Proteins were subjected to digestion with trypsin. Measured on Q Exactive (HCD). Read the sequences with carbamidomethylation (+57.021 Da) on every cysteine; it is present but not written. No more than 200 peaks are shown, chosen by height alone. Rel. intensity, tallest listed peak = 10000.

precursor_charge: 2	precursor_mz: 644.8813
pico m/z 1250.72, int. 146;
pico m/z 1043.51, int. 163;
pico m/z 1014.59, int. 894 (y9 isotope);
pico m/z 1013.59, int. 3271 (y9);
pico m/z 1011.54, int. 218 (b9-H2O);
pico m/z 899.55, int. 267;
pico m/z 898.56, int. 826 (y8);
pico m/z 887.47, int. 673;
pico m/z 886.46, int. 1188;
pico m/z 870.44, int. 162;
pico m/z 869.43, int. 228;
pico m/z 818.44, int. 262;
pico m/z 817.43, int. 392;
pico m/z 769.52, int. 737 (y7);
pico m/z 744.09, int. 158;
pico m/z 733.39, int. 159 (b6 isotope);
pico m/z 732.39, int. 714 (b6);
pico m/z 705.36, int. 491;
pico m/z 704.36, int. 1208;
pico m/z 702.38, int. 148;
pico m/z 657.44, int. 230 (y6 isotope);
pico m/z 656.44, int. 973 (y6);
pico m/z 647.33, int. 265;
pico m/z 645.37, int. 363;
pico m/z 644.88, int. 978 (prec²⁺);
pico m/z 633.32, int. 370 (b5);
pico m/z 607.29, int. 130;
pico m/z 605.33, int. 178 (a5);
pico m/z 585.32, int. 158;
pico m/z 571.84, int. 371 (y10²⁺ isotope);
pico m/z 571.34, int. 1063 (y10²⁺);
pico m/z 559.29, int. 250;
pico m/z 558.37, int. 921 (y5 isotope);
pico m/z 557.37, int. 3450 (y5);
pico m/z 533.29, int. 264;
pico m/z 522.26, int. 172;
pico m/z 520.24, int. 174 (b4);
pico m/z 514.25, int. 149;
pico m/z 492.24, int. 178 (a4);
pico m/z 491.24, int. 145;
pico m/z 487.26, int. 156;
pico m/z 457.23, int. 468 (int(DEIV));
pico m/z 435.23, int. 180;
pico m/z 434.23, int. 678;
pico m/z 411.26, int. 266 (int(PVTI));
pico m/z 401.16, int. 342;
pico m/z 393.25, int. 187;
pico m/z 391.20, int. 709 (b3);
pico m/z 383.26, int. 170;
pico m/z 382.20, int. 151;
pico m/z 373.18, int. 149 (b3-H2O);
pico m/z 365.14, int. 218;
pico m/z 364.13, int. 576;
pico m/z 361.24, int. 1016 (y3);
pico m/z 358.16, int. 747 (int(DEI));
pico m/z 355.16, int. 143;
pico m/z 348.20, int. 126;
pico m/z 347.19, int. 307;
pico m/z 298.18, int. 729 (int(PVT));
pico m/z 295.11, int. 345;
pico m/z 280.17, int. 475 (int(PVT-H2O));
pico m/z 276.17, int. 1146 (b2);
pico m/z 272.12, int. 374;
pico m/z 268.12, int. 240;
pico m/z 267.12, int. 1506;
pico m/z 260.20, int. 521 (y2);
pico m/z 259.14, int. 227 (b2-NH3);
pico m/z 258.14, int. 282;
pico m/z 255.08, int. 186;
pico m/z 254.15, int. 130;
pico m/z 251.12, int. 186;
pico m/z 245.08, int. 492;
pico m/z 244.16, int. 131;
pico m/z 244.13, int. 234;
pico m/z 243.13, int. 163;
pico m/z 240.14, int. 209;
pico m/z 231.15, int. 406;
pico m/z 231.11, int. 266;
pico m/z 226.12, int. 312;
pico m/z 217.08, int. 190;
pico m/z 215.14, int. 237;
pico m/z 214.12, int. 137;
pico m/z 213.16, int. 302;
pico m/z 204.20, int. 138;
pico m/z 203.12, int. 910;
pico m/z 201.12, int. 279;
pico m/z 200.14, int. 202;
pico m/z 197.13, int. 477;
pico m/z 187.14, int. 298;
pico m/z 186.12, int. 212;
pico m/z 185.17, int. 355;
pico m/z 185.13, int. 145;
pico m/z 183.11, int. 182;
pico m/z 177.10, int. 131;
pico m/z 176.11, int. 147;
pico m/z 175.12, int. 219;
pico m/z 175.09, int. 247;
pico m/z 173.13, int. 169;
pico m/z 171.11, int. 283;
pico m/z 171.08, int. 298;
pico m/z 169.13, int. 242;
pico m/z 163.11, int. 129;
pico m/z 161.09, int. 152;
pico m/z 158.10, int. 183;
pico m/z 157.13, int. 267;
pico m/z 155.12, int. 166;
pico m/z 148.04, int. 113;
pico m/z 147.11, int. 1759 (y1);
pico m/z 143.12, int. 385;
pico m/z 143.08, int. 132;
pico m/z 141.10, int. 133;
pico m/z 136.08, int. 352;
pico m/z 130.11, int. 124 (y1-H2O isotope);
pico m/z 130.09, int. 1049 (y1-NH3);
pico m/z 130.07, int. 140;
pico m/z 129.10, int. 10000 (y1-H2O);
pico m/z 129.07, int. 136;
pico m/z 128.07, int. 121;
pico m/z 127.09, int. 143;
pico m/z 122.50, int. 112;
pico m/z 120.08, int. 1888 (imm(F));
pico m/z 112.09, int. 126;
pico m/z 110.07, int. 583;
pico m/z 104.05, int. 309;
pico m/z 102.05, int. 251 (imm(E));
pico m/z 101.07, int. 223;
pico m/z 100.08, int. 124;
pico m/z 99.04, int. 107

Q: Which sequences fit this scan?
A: FKDEIVPVTIK [high]

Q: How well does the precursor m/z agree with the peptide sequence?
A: theoretical_mz=644.8792; error=+3.3 ppm.

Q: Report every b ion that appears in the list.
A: b2, b3, b4, b5 and b6.

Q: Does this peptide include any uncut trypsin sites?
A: Yes, 1: after K2.

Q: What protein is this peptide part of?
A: Acetyl-CoA acetyltransferase (HMP0721_1667, E6MHW2, Pseudoramibacter alactolyticus), residues 201 to 211.